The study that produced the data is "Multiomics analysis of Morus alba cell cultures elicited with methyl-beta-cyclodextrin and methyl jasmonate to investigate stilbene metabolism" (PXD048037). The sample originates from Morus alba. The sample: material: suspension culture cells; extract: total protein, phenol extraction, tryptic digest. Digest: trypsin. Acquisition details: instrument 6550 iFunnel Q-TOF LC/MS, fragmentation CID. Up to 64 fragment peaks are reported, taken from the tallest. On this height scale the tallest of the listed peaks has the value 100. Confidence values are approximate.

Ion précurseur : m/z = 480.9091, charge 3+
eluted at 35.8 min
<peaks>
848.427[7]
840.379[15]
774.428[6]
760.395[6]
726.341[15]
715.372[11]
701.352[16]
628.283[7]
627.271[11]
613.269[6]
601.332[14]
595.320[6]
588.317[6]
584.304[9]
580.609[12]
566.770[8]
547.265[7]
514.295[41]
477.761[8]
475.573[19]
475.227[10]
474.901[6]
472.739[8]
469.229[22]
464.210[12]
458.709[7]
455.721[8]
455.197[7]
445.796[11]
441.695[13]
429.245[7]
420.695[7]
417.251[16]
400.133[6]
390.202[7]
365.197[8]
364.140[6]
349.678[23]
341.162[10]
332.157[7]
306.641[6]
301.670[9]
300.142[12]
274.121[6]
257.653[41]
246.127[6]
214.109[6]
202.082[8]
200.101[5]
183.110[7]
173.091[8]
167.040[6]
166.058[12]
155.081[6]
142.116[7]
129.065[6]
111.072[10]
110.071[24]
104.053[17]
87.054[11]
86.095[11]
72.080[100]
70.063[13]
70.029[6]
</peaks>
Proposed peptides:
1. MMHAGVVNSPIER [0.90]
Mods: none
Elemental formula: C60H101N19O18S2
Monoisotopic mass: 1439.7013 Da
Share of listed intensity explained: 54%
Measured neutral mass: 1439.705 Da
Annotated peaks:
- 70.063: immonium P
- 72.080: immonium V
- 86.095: immonium L/I
- 87.054: immonium N
- 104.053: immonium M
- 110.071: immonium H
- 129.065: AG internal
- 202.082: NS internal
- 257.653: y4^2
- 349.678: y6-NH3^2
- 417.251: y3
- 420.695: b8^2
- 464.210: b9^2
- 474.901: p-H2O^3
- 475.227: p-NH3^3
- 514.295: y4
- 584.304: y5-NH3
- 601.332: y5
- 627.271: b6
- 715.372: y6
- 726.341: b7
- 840.379: b8